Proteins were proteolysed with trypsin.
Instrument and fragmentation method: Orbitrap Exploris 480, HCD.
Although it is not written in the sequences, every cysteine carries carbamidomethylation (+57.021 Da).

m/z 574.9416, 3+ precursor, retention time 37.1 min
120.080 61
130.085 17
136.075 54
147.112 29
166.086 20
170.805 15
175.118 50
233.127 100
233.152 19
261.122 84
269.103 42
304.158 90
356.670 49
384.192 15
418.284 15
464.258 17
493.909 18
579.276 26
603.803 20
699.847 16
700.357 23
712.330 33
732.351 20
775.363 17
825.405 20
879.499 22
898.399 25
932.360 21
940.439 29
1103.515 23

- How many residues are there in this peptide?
  It contains 14 residues.

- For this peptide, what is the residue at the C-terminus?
  Residue: arginine (R).

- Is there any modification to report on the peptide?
  Reportable modification: yes; oxidation on M4.

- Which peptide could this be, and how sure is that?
  PYVM[+15.9949]LYDLHGVDER - 99%

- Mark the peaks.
  - a2, 233.127
- y2, 304.158
- b2, 261.122
- Y immonium, 136.075
- y1, 175.118
- y6²⁺, 356.670
- y6, 712.330
- y8, 940.439
- b7, 898.399
- y9, 1103.515
- y7, 825.405